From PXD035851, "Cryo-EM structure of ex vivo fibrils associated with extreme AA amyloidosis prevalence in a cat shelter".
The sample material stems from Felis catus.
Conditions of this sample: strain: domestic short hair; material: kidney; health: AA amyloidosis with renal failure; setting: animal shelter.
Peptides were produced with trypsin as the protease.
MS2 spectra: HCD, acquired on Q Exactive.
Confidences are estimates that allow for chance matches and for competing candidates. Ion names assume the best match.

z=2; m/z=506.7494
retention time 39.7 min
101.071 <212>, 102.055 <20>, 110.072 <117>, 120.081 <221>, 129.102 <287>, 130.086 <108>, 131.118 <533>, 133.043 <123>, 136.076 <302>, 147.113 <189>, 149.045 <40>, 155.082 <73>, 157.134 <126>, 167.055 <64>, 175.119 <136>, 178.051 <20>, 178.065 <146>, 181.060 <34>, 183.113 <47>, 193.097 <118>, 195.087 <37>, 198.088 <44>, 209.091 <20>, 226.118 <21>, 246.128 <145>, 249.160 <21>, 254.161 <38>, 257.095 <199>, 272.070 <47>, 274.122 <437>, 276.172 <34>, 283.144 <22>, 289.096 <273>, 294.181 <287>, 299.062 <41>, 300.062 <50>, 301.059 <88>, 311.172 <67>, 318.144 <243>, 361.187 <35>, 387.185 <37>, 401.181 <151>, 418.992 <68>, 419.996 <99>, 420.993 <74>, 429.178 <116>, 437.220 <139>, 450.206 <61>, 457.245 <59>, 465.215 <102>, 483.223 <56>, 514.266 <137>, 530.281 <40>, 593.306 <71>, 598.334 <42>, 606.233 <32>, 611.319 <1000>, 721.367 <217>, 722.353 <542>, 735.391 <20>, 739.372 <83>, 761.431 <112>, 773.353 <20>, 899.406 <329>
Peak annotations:
m/z 147.11: y1 +K
m/z 294.18: y2 +F
m/z 457.25: y3 +Y
m/z 514.27: y4 +G
m/z 611.32: y5 +P
m/z 739.37: y6 +Q
m/z 899.41: y7 +C(+57.02)
m/z 450.21: y7++
m/z 274.12: b2 +IC(+57.02)
m/z 129.10: y1-H2O
m/z 130.09: y1-NH3
m/z 276.17: y2-H2O
m/z 722.35: y6-NH3
m/z 246.13: a2
m/z 155.08: internal PG
m/z 226.12: internal QP
m/z 289.10: internal C(+57.02)Q
m/z 318.14: internal PGY
m/z 465.22: internal PGYF
m/z 101.07: Imm-Q
m/z 120.08: Imm-F
m/z 133.04: Imm-C(cam)
m/z 136.08: Imm-Y
Best hit: IC(+57.02)QPGYFK
Match confidence: 99%
Modifications: carbamidomethylation on C2
Monoisotopic mass: 1011.4848 Da
Error: -0.5 ppm
Backbone bonds with an ion: 7 of 7
Protein: EGF-like domain-containing protein (LRP2, A0ABI8A380)
Location: 3634-3641
Organism: Felis catus
Precursor neutral mass: 1011.484 Da
Residues whose order the peaks leave open: none